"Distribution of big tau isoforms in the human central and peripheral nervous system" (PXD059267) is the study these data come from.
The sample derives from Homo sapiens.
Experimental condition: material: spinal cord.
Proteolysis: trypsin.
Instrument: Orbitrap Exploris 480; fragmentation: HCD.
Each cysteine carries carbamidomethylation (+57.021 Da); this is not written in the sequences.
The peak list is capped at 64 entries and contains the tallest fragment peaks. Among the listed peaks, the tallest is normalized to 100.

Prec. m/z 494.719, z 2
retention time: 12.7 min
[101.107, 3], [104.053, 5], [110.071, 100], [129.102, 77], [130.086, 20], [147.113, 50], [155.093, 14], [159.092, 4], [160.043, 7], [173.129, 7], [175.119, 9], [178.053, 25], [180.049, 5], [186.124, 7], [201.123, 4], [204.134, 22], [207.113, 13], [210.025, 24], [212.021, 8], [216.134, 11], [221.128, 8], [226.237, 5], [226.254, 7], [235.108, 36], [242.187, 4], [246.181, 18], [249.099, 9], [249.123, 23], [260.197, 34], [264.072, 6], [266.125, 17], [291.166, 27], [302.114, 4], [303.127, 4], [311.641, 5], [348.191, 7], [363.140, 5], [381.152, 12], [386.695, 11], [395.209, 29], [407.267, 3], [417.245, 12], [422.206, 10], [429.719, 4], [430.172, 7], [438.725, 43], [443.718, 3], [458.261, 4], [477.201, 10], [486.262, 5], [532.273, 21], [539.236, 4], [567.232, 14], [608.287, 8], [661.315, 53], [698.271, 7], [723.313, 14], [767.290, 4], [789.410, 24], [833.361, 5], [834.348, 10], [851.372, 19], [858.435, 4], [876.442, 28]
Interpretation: HQDWMSGK
Certainty: 99%
Share of listed intensity explained: 46%
Residues the ladder does not order: none
Assigned peaks: {"110.071": "imm(H)", "129.102": "y1-H2O", "147.113": "y1", "291.166": "y3", "204.134": "y2", "130.086": "y1-NH3", "851.372": "y7", "266.125": "b2", "567.232": "b4", "723.313": "y6", "381.152": "b3", "422.206": "y4", "834.348": "y7-NH3", "249.099": "b2-NH3", "608.287": "y5", "698.271": "b5", "186.124": "y2-H2O", "430.172": "int QDW", "104.053": "imm(M)", "363.140": "b3-H2O", "833.361": "y7-H2O", "767.290": "b6-H2O", "539.236": "a4", "159.092": "imm(W)", "101.107": "imm(K)"}